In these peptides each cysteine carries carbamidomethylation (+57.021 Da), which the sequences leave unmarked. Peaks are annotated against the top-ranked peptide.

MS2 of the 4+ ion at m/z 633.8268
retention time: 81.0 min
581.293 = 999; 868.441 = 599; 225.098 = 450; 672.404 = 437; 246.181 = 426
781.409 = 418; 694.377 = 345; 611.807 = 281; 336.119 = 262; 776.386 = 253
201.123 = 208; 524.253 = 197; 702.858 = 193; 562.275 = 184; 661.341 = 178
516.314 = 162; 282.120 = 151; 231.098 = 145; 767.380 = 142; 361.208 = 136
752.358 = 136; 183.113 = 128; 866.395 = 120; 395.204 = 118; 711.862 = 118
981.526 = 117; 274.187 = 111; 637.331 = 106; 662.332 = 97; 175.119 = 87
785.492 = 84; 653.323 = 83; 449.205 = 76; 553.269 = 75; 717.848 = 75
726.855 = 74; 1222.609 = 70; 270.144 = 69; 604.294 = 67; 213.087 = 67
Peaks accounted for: y2 246.181, y3 361.208, y5 581.293, y6 694.377, y7 781.409, y8 868.441, y9 981.526, b2 225.098, b3 282.120, b4 395.204, b6 637.331, b7 752.358, b8 866.395, b10²⁺ 562.275, b11 1222.609, b11²⁺ 611.807, b12²⁺ 661.341, b13²⁺ 711.862, b14²⁺ 776.386, b10-H2O²⁺ 553.269, b13-H2O²⁺ 702.858, b14-H2O²⁺ 767.380, VT-H2O internal 183.113, VT internal 201.123, TE-H2O internal 213.087, TE internal 231.098, GYD internal 336.119, LGYD internal 449.205
Peptide: SHGIELDNKEVVTELSSLGYDVK - 99%
Modified residues: none; Theoretical neutral mass: 2531.2755 Da; Precursor mass error: +1.0 ppm; Explained intensity: 81%; Protein match: Translation initiation factor IF-2 (infB, Q1DAM6); Observed mass: 2531.278 Da

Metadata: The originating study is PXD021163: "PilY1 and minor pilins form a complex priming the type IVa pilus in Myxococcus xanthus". Sampled organism(s): Myxococcus xanthus DK 1622. Experimental condition: strain: DK1622 derivative. Digest: trypsin. For these measurements the instrument was Q Exactive.